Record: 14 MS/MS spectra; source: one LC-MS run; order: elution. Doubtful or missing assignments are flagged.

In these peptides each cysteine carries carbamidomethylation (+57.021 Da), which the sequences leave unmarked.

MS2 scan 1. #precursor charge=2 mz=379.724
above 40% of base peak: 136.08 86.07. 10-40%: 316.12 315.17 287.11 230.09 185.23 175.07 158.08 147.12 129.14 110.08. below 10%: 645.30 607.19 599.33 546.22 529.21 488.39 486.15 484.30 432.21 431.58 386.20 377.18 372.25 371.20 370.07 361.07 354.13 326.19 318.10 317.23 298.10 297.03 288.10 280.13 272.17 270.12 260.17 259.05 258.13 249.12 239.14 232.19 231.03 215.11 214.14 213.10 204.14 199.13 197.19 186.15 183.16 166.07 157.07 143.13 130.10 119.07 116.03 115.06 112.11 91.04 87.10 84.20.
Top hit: IVNDGIK
How sure: fairly high
Other contenders: n/a
Calculated mass: 757.4334 Da
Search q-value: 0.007
Organism: Escherichia coli
Stretches of unproven order: none
Peak annotations: y1 +K 147.12 | y2 +I 260.17 | y3 +G 317.23 | y4 +D 432.21 | y5 +N 546.22 | y6 +V 645.30 | b2 +IV 213.10 | y1-H2O 129.14 | y5-NH3 529.21 | a2 185.23

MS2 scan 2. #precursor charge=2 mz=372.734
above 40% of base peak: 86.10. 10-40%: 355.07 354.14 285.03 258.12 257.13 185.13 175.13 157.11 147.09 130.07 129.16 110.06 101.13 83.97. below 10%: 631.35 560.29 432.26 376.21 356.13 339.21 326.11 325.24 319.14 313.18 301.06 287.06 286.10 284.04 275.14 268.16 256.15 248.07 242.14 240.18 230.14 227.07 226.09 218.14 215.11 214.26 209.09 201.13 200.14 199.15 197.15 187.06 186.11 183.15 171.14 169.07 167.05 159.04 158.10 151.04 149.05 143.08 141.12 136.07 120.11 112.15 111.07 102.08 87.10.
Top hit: LAQLTAK
How sure: fairly high
Other contenders: n/a
Calculated mass: 743.4541 Da
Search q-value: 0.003
Organism: Escherichia coli
Stretches of unproven order: none
Peak annotations: y1 +K 147.09 | y2 +A 218.14 | y3 +T 319.14 | y4 +L 432.26 | y5 +Q 560.29 | y6 +A 631.35 | b2 +LA 185.13 | b3 +Q 313.18 | y1-H2O 129.16 | y2-H2O 200.14 | b2-H2O 167.05 | a2 157.11 | a3 285.03

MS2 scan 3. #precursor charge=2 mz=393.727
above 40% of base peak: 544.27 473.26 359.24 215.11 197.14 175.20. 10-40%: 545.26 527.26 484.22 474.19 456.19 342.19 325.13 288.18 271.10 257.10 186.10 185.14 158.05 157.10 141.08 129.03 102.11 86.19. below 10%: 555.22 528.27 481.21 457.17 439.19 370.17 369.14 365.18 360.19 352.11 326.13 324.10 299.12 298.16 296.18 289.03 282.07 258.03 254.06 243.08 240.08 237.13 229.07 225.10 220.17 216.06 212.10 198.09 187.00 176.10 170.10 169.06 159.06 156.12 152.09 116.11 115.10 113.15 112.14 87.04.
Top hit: ELANAIR
How sure: fairly high
Other contenders: n/a
Calculated mass: 785.4396 Da
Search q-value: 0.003
Organism: Escherichia coli
Stretches of unproven order: E1-L2
Peak annotations: y1 +R 175.20 | y2 +I 288.18 | y3 +A 359.24 | y4 +N 473.26 | y5 +A 544.27 | b2 +EL 243.08 | y1-H2O 157.10 | y3-NH3 342.19 | y5-NH3 527.26 | b2-H2O 225.10 | b3-H2O 296.18 | b5-H2O 481.21 | a1 102.11 | a2 215.11 | imm L/I 86.19 | y3 iso1 360.19 | y4 iso1 474.19 | y5-NH3 iso1 528.27 | y5 iso1 545.26

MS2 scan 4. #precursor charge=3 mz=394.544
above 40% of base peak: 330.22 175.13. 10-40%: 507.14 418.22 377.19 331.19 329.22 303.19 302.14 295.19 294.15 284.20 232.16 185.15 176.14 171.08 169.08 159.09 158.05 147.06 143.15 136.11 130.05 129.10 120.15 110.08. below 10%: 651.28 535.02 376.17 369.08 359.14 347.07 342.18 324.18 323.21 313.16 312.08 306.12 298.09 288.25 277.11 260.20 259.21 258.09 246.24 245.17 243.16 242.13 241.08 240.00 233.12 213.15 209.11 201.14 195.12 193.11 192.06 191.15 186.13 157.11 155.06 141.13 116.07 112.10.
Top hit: not identified

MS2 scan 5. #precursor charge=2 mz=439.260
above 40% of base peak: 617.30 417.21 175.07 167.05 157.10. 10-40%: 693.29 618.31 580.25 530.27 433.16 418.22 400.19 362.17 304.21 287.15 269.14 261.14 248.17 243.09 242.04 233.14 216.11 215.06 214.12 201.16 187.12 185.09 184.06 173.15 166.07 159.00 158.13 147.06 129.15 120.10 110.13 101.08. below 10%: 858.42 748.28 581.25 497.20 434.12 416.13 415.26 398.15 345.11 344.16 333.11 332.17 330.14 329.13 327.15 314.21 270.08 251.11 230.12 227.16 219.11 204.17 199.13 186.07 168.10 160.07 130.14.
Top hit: AIIFANTK
How sure: high
Other contenders: n/a
Calculated mass: 876.5069 Da
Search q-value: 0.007
Organism: Escherichia coli
Stretches of unproven order: A1-I2
Peak annotations: y1 +K 147.06 | y2 +T 248.17 | y3 +N 362.17 | y4 +A 433.16 | y5 +F 580.25 | y6 +I 693.29 | b2 +AI 185.09 | y1-H2O 129.15 | y2-H2O 230.12 | y3-H2O 344.16 | y3-NH3 345.11 | y4-H2O 415.26 | y4-NH3 416.13 | b2-H2O 167.05 | a2 157.10 | a4 417.21 | imm F 120.10 | y4 iso1 434.12 | y5 iso1 581.25

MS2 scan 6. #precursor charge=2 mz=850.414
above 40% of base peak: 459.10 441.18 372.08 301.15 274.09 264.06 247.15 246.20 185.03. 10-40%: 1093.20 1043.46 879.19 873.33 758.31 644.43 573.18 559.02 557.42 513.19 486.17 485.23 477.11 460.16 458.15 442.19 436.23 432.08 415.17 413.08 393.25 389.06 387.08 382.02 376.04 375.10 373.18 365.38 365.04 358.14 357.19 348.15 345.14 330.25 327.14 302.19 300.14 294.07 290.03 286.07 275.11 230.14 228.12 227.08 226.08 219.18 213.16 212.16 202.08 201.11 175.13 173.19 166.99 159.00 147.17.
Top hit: unidentified

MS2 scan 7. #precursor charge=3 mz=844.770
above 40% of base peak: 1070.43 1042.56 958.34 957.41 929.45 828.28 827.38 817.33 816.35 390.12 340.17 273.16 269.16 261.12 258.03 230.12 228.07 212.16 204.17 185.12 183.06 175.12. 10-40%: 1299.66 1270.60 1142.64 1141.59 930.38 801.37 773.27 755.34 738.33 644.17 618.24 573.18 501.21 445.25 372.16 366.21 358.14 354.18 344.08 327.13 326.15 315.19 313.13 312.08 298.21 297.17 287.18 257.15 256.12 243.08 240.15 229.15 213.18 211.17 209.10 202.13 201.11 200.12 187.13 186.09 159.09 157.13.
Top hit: no confident match

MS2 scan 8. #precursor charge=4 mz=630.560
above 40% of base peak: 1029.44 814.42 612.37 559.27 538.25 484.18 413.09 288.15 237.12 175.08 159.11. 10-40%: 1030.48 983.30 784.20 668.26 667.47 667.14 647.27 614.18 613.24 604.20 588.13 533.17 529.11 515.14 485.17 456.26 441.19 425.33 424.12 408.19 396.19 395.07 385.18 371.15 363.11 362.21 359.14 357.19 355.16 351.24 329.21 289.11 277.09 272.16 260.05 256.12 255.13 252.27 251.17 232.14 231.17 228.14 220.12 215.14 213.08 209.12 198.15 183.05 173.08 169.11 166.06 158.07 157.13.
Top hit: no peptide assigned

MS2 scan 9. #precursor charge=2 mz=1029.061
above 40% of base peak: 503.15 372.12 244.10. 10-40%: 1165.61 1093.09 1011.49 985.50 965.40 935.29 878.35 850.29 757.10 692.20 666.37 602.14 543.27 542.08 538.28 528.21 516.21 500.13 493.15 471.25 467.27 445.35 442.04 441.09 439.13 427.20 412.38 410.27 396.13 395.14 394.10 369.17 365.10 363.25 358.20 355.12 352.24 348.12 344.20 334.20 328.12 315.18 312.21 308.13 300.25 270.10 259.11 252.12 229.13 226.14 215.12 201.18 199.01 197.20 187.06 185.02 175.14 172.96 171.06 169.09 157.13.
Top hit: none found

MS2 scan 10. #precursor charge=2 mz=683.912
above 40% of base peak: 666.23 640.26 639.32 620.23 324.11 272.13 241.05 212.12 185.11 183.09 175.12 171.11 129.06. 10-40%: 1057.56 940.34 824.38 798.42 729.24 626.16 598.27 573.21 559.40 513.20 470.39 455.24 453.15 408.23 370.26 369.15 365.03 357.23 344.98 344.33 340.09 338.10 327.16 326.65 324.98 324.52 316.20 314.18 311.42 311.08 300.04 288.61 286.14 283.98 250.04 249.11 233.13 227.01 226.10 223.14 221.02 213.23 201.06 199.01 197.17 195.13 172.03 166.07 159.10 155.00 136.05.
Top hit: no peptide assigned

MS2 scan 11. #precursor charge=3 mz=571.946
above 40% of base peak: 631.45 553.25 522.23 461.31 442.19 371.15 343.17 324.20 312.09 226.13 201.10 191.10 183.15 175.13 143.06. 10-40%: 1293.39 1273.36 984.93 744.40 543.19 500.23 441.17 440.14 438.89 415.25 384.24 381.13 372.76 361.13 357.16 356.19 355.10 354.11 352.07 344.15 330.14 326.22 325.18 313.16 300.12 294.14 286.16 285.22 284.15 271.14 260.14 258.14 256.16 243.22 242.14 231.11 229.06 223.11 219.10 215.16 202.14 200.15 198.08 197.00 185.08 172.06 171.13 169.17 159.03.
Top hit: unidentified

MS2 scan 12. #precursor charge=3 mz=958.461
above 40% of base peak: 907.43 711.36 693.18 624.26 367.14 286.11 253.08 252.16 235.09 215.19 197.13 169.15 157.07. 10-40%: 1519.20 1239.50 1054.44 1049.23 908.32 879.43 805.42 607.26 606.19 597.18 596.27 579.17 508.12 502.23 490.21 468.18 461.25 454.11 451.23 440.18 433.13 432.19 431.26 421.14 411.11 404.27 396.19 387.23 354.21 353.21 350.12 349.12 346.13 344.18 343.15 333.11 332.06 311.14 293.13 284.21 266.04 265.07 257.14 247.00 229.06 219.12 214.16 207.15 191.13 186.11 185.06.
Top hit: no peptide assigned

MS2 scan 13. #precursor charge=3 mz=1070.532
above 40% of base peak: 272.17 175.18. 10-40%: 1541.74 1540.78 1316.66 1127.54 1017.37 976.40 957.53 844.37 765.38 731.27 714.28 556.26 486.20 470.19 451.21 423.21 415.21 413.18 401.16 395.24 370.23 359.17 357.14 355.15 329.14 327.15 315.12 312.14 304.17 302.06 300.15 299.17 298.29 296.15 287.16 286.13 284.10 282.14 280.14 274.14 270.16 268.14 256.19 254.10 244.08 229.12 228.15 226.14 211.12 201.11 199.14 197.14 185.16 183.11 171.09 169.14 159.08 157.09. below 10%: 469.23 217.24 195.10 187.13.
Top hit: no peptide assigned

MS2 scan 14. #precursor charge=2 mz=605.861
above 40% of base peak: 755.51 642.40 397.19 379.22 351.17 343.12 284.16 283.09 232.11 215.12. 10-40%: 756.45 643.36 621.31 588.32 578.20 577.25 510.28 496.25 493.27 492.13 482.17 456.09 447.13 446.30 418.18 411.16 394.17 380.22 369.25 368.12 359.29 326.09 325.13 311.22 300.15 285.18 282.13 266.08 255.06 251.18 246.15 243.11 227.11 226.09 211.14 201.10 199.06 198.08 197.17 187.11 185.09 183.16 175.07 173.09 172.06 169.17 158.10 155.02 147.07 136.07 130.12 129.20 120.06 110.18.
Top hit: ELERAGVIVPK
How sure: low
Other contenders: n/a
Peak annotations: y1 +K 147.07 | y3 +VP 343.12 | y4 +I 456.09 | b2 +EL 243.11 | b7 755.51 | y3-H2O 325.13 | b4-H2O 510.28 | a2 215.12 | b7 iso1 756.45

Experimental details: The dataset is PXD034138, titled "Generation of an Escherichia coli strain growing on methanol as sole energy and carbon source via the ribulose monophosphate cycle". The sample is from Escherichia coli. Sample conditions: material: cells. The digestion used trypsin. Source instrument: Orbitrap Fusion Lumos. Expect fragment mass errors of up to 0.5 m/z.